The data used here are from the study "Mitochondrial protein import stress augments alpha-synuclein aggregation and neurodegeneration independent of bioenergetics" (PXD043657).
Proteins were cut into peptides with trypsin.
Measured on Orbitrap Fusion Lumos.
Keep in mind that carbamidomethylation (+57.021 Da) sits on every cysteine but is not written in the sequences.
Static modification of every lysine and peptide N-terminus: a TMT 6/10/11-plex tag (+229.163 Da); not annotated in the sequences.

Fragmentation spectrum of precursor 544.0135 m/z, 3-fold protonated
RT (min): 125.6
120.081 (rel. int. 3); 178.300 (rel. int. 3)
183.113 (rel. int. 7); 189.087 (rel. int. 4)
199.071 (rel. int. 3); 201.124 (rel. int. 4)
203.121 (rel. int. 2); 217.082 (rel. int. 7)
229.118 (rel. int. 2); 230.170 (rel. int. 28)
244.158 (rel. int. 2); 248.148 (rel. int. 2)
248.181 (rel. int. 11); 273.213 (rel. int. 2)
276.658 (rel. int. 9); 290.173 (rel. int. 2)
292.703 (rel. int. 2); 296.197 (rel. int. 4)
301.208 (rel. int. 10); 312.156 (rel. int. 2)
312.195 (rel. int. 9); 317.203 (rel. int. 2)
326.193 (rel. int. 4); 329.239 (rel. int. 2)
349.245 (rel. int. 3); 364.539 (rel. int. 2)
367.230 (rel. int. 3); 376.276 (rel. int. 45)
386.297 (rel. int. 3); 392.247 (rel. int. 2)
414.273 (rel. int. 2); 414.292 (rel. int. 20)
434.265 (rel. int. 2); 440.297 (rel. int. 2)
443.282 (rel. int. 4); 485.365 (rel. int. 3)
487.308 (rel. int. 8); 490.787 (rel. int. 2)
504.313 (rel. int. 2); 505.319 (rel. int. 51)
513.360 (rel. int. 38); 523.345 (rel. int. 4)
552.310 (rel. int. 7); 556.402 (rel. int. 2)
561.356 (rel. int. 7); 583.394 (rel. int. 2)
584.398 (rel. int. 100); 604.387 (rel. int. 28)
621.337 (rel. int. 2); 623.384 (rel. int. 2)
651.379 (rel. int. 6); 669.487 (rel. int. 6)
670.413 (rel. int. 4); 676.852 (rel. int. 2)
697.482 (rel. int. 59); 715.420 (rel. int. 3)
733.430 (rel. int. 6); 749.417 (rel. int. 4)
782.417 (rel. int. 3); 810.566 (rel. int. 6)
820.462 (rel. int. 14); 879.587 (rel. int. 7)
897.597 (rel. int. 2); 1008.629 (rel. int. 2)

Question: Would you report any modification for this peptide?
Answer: No reportable modification.

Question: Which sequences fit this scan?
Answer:
1) ALVALLSEVEK [firm]

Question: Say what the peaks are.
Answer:
183.113  internal LS-H2O
189.087  internal SE-CO
199.071  internal SE-H2O
201.124  internal LS
217.082  internal SE
229.118  internal EV
230.170  tag ion
244.158  y(2)-H2O++
273.213  a(1)
301.208  b(1)
376.276  y(1)
386.297  a(2)
414.292  b(2)
485.365  a(3)
487.308  y(2)-H2O
505.319  y(2)
513.360  b(3)
556.402  a(4)
584.398  b(4)
604.387  y(3)
669.487  a(5)
697.482  b(5)
715.420  y(4)-H2O
733.430  y(4)
810.566  b(6)
820.462  y(5)
879.587  b(7)-H2O
897.597  b(7)
1008.629  b(8)-H2O

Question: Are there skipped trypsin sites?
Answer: No site was missed.

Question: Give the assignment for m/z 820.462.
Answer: m/z 820.462, ion y(5), the last 5 residues (SEVEK), charge 1+.

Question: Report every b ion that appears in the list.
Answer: b1, b2, b3, b4, b5, b6 and b7.